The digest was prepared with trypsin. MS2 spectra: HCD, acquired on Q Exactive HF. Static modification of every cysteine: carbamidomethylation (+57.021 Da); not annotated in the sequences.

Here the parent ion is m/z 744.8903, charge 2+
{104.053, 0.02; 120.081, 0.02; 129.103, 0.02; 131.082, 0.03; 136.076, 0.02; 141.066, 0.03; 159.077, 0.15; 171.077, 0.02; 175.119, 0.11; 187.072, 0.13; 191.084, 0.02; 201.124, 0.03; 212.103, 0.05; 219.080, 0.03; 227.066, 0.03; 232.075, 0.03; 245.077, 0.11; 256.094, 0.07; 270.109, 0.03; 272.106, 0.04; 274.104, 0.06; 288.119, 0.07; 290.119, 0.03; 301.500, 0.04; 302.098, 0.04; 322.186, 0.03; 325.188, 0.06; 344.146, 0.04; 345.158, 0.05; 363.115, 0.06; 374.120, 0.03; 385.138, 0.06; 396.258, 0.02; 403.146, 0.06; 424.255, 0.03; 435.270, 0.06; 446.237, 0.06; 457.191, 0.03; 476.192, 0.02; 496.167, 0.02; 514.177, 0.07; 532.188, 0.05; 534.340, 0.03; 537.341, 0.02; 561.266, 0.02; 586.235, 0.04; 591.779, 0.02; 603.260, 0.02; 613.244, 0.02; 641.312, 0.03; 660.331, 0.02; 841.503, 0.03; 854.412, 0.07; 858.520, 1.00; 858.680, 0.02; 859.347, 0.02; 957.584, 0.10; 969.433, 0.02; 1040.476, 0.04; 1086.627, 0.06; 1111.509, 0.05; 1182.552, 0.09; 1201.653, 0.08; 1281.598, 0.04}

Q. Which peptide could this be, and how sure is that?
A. TGEDEVPNLVLFR
ID confidence: very high, 99%

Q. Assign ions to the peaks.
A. 175.119 is y1 | 322.186 is y2 | 435.270 is y3 | 534.340 is y4 | 858.520 is y7 | 957.584 is y8 | 1086.627 is y9 | 1201.653 is y10 | 159.077 is b2 | 288.119 is b3 | 403.146 is b4 | 532.188 is b5 | 841.503 is y7-NH3 | 141.066 is b2-H2O | 270.109 is b3-H2O | 385.138 is b4-H2O | 514.177 is b5-H2O | 613.244 is b6-H2O | 131.082 is a2 | 212.103 is internal PN | 227.066 is internal ED-H2O | 245.077 is internal ED | 302.098 is internal GED | 325.188 is internal PNL | 344.146 is internal DEV | 374.120 is internal EDE | 424.255 is internal VPNL | 537.341 is internal PNLVL | 120.081 is F immonium
Likely also present: DASMAMCALVAAADGHVDAAER/3 at m/z 744.67, with 187.072 is b2 | 274.104 is b3 | 446.237 is y4 | 561.266 is y5 | 660.331 is y6 | 854.412 is y8 | 969.433 is y9 | 1040.476 is y10 | 1111.509 is y11 | 1182.552 is y12